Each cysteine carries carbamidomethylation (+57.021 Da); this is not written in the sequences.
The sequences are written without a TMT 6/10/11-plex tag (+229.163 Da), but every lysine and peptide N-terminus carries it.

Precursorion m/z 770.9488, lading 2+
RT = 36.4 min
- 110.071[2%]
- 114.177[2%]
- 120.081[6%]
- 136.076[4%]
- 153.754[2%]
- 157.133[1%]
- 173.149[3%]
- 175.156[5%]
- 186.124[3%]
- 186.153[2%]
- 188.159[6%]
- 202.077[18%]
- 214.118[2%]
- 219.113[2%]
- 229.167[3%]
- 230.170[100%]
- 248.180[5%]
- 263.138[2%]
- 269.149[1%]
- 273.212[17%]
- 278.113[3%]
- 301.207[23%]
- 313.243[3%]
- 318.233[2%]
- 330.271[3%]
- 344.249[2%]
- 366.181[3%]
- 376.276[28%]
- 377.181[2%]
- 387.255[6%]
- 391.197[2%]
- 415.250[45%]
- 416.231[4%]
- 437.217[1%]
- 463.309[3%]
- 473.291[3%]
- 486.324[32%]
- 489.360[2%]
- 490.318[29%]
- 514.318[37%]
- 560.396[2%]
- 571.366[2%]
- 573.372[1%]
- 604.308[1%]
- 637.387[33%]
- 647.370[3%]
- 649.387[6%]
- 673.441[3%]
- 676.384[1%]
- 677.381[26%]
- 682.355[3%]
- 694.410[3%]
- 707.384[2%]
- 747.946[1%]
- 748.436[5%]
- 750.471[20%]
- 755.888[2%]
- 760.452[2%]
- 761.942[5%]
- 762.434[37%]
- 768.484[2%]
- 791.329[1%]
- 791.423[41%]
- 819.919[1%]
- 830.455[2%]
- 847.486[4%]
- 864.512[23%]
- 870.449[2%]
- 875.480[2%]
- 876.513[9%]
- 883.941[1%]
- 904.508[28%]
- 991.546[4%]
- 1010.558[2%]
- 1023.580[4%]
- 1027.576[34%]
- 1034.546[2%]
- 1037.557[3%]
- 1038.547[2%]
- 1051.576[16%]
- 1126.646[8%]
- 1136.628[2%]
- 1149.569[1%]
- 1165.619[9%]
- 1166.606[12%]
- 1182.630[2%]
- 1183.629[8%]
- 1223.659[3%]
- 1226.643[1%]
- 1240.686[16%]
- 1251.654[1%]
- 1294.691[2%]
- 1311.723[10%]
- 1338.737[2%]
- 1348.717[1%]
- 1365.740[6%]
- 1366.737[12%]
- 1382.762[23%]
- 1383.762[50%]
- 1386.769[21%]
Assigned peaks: y1+ = 376.276, y2+ = 490.318, y3+ = 637.387, y4+ = 750.471, y5+ = 864.512, y6+ = 1027.576, y7+ = 1126.646, y8+ = 1240.686, b1+ = 301.207, b2+ = 415.250, b3+ = 514.318, b4+ = 677.381, b5+ = 791.423, b6+ = 904.508, b7+ = 1051.576, b8+ = 1165.619, y2-NH3+ = 473.291, y5-NH3+ = 847.486, y6-NH3+ = 1010.558, y8-NH3+ = 1223.659, b7-NH3+ = 1034.546, a1+ = 273.212, a2+ = 387.255, a3+ = 486.324, a4+ = 649.387, a6+ = 876.513, a7+ = 1023.580, prec-H2O++ = 761.942, prec-NH3++ = 762.434, int NV-CO = 186.124, int NV = 214.118, int VY = 263.138, int YN = 278.113, int NVY = 377.181, int YNL = 391.197, Imm-F = 120.081, Imm-Y = 136.076, cleaved tag = 230.170
Peptide: ANVYNLFNK
Confidence: very strong, 99%
PTMs: only the fixed ones | Calculated mass: 1539.8815 Da | Precursor mass error: +1.0 ppm | Matched intensity: 71% | Measured neutral mass: 1539.883 Da | Stretches of unproven order: none

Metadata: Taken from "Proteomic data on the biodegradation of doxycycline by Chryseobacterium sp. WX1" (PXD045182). Derived from Chryseobacterium sp. P567. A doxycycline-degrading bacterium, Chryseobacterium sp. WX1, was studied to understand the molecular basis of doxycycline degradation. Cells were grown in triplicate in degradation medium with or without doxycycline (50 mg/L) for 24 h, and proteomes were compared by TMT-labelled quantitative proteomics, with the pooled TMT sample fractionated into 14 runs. The protein sample was treated with trypsin for digestion. For these measurements the instrument was Orbitrap Exploris 480 and fragmentation was done by HCD.